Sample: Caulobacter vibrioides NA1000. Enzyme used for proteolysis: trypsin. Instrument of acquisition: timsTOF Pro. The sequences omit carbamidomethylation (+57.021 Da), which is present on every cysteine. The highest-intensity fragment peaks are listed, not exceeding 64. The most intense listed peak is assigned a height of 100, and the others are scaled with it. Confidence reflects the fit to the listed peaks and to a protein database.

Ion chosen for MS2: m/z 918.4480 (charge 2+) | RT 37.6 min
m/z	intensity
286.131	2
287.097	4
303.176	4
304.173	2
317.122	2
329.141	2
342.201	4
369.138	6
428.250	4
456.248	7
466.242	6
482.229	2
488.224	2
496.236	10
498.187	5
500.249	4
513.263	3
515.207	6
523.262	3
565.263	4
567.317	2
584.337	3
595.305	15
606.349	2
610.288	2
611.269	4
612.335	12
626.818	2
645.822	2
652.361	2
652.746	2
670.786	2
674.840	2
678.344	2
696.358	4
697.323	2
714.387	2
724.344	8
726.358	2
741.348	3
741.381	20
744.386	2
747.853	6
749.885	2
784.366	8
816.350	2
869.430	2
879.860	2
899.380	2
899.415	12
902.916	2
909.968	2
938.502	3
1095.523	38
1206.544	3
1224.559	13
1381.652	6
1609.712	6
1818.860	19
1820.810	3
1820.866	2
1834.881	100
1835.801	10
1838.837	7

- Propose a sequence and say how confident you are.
  LIDNGVEPVDFNGYGAR
How sure: high, 99%

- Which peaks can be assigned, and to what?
  y10 = 1095.523, b7 = 741.381, b6-NH3 = 595.305, y11 = 1224.559, b6 = 612.335, y8 = 899.415, b5-NH3 = 496.236, y7 = 784.366, b7-NH3 = 724.344, b4 = 456.248, y4 = 466.242, y14(2+) = 747.853, y15 = 1609.712, b3 = 342.201, a4 = 428.250, y3 = 303.176, internal DNG = 287.097, a6 = 584.337, b5 = 513.263, y5 = 523.262, y11-H2O = 1206.544

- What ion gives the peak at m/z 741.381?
  The ion b7 gives the peak at m/z 741.381; it corresponds to the first 7 residues (LIDNGVE), charge 1+.